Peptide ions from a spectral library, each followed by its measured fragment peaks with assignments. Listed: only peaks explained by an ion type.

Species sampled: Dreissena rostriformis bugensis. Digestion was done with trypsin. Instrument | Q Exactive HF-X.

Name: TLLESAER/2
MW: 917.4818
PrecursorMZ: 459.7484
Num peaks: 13
158.092 5 y1-NH3
175.119 31 y1
187.144 100 a2
189.087 10 internal ES-CO
215.139 35 b2
217.082 9 internal ES
243.133 7 internal LE
287.135 5 y2-NH3
304.161 18 y2
462.231 30 y4
573.260 6 y5-H2O
591.272 36 y5
704.357 85 y6
Certainty: firm, 99%

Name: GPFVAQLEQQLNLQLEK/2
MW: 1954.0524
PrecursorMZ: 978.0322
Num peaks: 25
120.081 69 Imm-F
127.087 29 a2
129.102 32 y1-H2O
147.113 44 y1
155.081 70 b2
217.134 18 internal PF-CO
228.135 18 internal LN
242.150 30 internal QL
245.130 20 internal PF
258.146 28 y2-H2O
274.154 27 a3
302.151 100 b3
356.194 19 internal QLN
389.238 35 y3
401.220 30 b4
444.260 31 a5
472.252 32 b5
517.295 30 y4
630.382 28 y5
744.425 43 y6
857.512 22 y7
1113.627 20 y9
1242.663 41 y10
1355.750 40 y11
1554.840 38 y13
Certainty: firm, 99%

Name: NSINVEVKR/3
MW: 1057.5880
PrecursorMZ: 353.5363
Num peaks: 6
102.055 23 Imm-E
175.119 100 y1
372.722 26 y6++
402.282 32 y3
531.324 65 y4
744.436 28 y6
Certainty: firm, 99%

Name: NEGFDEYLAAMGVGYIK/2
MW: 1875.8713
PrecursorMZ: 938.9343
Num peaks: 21
102.056 17 Imm-E
120.081 35 Imm-F
129.102 20 y1-H2O
130.086 17 y1-NH3
136.076 18 Imm-Y
147.113 36 y1
216.098 38 a2
226.083 25 b2-H2O
244.093 100 b2
245.075 23 internal DE
260.197 36 y2
301.114 62 b3
345.159 86 internal MGVG
480.283 60 y4
636.373 54 y6
767.412 43 y7
838.448 61 y8
909.484 84 y9
1022.572 55 y10
1185.634 35 y11
1429.705 25 y13
Certainty: good, 90%

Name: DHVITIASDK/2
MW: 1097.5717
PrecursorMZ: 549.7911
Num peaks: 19
110.071 18 Imm-H
129.102 58 y1-H2O
130.086 12 y1-NH3
147.113 21 y1
185.165 26 internal VI-CO
213.160 12 internal VI
215.139 8 internal IT
225.099 16 a2
235.083 12 b2-H2O
253.093 100 b2
262.139 10 y2
334.150 8 b3-H2O
349.172 17 y3
352.162 39 b3
420.207 18 y4
533.295 8 y5
634.338 19 y6
747.424 32 y7
846.495 17 y8
Certainty: firm, 99%

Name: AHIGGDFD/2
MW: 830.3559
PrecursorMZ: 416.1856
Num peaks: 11
110.072 21 Imm-H
116.034 11 y1-H2O
120.081 100 Imm-F
134.045 54 y1
209.104 67 b2
251.151 7 internal HI
281.114 7 y2
322.188 29 b3
343.162 7 internal IGGD
436.230 7 b5
551.257 35 b6
Certainty: firm, 99%